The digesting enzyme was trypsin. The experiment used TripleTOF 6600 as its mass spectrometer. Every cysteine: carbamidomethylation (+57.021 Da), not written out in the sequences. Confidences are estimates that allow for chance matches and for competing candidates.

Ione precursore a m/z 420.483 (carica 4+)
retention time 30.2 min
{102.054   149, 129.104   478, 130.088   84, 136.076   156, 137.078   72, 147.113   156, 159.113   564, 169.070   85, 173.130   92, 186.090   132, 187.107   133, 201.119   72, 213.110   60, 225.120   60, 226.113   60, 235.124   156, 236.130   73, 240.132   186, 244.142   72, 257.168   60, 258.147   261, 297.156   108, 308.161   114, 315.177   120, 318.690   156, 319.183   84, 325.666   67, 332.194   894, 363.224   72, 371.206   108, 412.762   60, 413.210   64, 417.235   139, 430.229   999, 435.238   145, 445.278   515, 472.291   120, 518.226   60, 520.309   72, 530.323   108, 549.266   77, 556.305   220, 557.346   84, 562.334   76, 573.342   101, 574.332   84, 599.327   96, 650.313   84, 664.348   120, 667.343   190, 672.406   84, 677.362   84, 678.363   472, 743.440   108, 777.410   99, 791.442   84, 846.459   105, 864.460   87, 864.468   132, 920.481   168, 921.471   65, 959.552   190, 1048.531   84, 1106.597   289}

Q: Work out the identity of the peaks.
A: 147.113: y1, 332.194: y3, 445.278: y4, 573.342: y5, 417.235: y11+++, 187.107: b2, 430.229: b4, 664.348: b6, 864.460: b8, 1106.597: b10, 129.104: y1-H2O, 130.088: y1-NH3, 258.147: y2-NH3, 556.305: y5-NH3, 413.210: b4-NH3, 846.459: b8-H2O, 159.113: a2, 435.238: internal-PHLS, 677.362: internal-PHLSLE, 102.054: immonium E

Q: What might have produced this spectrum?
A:
1. SVKDPHLSLEQLGQK, confident

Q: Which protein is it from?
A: Mucin-2 (MUC2, Q02817, Homo sapiens), residues 1340 to 1354.

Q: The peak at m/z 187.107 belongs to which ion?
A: That's b2 at m/z 187.107, in other words the first 2 residues (SV), charge 1+.

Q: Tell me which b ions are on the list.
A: b2, b4, b6, b8 and b10.